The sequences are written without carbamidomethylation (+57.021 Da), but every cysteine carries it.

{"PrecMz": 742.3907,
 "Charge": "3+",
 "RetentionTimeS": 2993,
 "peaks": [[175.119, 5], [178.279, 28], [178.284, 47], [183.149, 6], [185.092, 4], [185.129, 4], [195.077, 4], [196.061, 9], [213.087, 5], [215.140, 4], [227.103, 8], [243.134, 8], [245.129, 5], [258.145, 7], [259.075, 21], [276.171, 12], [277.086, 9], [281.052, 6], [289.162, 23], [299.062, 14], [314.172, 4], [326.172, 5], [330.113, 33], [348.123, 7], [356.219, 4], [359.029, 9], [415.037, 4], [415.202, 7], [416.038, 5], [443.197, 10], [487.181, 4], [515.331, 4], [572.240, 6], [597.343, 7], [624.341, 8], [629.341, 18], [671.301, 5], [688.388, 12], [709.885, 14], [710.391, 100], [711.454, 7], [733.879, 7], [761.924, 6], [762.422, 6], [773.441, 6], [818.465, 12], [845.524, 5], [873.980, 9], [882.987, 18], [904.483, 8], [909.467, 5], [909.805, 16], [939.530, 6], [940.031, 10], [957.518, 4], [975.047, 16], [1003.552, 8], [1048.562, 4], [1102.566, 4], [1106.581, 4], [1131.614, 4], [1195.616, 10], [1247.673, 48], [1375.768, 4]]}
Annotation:
  175.119 y1
  773.441 y6
  904.483 y7
  1003.552 y8
  1247.673 y10
  624.341 y10(2+)
  1375.768 y11
  688.388 y11(2+)
  761.924 y12(2+)
  818.465 y13(2+)
  882.987 y14(2+)
  939.530 y15(2+)
  975.047 y16(2+)
  1048.562 y17(2+)
  277.086 b2
  348.123 b3
  314.172 y5-H2O(2+)
  873.980 y14-H2O(2+)
  213.087 b2-CH4SO
  259.075 b2-H2O
  330.113 b3-H2O
  443.197 b4-H2O
  572.240 b5-H2O
  356.219 internal-LEL
  762.422 y12(2+) M+1
  940.031 y15(2+) M+1
Peptide call: EM(+15.99)ALELFKPFVMKELVER
Conf.: 90%
Calculated mass: 2224.1636 Da
Explained intensity: 40%
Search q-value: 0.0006

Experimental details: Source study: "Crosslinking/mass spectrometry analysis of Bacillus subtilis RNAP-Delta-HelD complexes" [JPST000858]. Conditions of this sample: organism: Bacillus subtilis; material: purified RNA polymerase complex; genotype: RNAP from helD and rpoE (delta) deletion strain; treatment: HelD added; extract: SEC-enriched crosslinked peptides; fraction: SEC fraction 5. Cleavage enzyme: trypsin. What were the spectra measured on? Orbitrap Fusion Lumos.